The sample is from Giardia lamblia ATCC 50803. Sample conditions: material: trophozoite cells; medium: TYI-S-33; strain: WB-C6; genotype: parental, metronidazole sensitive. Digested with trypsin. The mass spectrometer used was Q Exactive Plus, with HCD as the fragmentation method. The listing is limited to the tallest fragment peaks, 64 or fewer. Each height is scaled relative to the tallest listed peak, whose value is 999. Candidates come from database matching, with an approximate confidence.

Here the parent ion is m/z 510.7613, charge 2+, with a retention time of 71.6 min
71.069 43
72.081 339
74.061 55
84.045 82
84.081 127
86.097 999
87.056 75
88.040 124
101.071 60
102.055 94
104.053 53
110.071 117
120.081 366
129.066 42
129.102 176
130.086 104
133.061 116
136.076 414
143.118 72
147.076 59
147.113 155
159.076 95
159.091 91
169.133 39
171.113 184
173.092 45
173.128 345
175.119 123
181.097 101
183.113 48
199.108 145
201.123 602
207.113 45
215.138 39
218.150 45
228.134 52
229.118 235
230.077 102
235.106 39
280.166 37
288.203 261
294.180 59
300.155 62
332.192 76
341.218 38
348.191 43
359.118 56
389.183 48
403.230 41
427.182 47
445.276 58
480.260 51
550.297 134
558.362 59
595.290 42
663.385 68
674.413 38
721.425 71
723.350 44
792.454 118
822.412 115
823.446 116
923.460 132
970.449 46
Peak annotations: 72.081 (V immonium), 74.061 (T immonium), 84.045 (Q-NH3 immonium), 84.081 (K-NH3 immonium), 88.040 (D immonium), 101.071 (Q immonium), 120.081 (F immonium), 129.102 (y1-H2O), 130.086 (y1-NH3), 147.113 (y1), 159.091 (W immonium), 171.113 (a2), 181.097 (b2-H2O), 199.108 (b2), 280.166 (b3-H2O), 294.180 (y2), 480.260 (y3), 595.290 (y4), 723.350 (y5), 822.412 (y6), 923.460 (y7)
Peptide matches:
- PTVQDWFK	confident, 99%
Chemical formula: C49H69N11O13
Backbone bonds with an ion: 7 of 7
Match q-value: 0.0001
From protein: Ankyrin repeat protein 3 (GL50803_004383, A8BPT7)
Residues: 2-9
Neutral mass: 1019.508 Da
Residues whose order the peaks leave open: none